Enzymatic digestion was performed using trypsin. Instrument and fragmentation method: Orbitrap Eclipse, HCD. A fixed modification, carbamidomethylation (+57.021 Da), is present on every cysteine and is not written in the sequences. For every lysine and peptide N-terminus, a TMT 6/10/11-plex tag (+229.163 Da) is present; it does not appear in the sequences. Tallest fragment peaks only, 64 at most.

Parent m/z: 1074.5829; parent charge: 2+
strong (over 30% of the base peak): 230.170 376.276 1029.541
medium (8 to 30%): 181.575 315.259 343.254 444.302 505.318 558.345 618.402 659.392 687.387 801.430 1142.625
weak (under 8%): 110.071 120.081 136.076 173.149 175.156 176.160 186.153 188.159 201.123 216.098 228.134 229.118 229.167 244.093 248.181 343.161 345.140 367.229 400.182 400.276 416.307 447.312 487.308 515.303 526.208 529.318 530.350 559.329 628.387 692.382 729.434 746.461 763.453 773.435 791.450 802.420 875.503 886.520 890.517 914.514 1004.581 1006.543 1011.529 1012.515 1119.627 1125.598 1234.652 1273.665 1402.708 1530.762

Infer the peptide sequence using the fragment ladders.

Precursor neutral mass is 2147.151 Da (m/z 1074.5829, charge state 2+).

y series, C-terminal residue first, counted from water plus a proton (19.018):
y1 376.276: +357.258 = K(+229.16)
y2 505.318: +129.042 = E
y3 618.402: +113.084 = L/I
y4 746.461: +128.059 = Q
y5 875.503: +129.042 = E
y6 1006.543: +131.040 = M
y7 1119.627: +113.084 = L/I
y8 1234.652: +115.025 = D
From the last y ion up to MH+: 913.51 = an unread stretch

In the b series, reading runs from the N-terminus and begins at a proton (1.007):
b1 343.254: +342.247 = L/I with the terminal +229.16
b2 444.302: +101.048 = T
b3 558.345: +114.043 = N
b4 687.387: +129.042 = E
b5 801.430: +114.043 = N
b6 914.514: +113.084 = L/I
b7 1029.541: +115.027 = D
b8 1142.625: +113.084 = L/I
b9 1273.665: +131.040 = M
b10 1402.708: +129.043 = E
b11 1530.762: +128.054 = Q
Gap between the last b ion and the whole peptide (MH+, less water): 599.39 = an unread stretch

Result: LTNENLDLMEQLEK, 2147.155 Da (calculated). Note that the steps do not separate L from I.

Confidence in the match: very high
Fragment assignments:
int. LD-CO 201.123
int. TN 216.098
int. NL 228.134
int. LD 229.118
tag ion 230.170
int. NE 244.093
a1 315.259
int. NLD 343.161
b1 343.254
int. TNE 345.140
y1 376.276
a2 416.307
b2 444.302
y2-H2O 487.308
y2 505.318
a3 530.350
b3 558.345
y3 618.402
a4 659.392
b4 687.387
y4-NH3 729.434
y4 746.461
a5 773.435
b5 801.430
y5 875.503
a6 886.520
b6 914.514
y6 1006.543
b7-H2O 1011.529
b7-NH3 1012.515
b7 1029.541
y7 1119.627
b8-NH3 1125.598
b8 1142.625
y8 1234.652
b9 1273.665
b10 1402.708
b11 1530.762